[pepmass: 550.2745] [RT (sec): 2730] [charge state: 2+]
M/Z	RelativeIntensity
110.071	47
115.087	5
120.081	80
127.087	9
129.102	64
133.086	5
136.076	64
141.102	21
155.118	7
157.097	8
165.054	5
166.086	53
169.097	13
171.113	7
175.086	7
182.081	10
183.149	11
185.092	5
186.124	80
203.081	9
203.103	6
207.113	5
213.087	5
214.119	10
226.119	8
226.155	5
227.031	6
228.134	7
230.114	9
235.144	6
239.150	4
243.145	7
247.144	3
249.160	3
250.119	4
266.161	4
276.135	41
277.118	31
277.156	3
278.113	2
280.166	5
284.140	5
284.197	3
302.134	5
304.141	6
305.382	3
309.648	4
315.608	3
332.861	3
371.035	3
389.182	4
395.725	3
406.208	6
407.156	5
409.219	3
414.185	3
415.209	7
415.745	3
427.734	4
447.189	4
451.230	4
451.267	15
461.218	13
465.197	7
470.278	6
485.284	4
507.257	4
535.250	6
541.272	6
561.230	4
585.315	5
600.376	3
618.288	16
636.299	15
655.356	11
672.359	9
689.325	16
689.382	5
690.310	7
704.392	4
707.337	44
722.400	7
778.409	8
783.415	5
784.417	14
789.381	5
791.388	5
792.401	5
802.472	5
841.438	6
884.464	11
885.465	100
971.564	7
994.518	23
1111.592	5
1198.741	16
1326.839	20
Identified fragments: 120.081 -> imm. F, 136.076 -> imm. Y, 166.086 -> y1+, 226.119 -> b2-NH3+, 243.145 -> b2+, 276.135 -> y2-H2O+, 277.118 -> y2-NH3+, 302.134 -> ETA internal, 309.648 -> b5-H2O++, 389.182 -> b3-NH3+, 406.208 -> b3+, 407.156 -> NYE internal, 465.197 -> YETA internal, 507.257 -> a4+, 535.250 -> b4+, 541.272 -> precursor-H2O++, 618.288 -> b5-H2O+, 636.299 -> b5+, 689.325 -> b6-H2O+, 690.310 -> b6-NH3+, 707.337 -> b6+, 789.381 -> b7-NH3+
First choice: KNYETAVQF, secure, 99%
Mass error: -0.1 ppm | Share of listed intensity explained: 36% | Order not fixed by the main ion series: K1-N2, V7-Q8

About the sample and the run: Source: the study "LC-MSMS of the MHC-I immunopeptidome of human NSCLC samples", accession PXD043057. Species: Homo sapiens. Sample details: material: lung tumor tissue; clinical group: non-small cell lung carcinoma; extract: MHC class I immunoprecipitation (W6/32), eluted peptides. Sample preparation did not include digestion with a protease. Data were collected on orbitrap.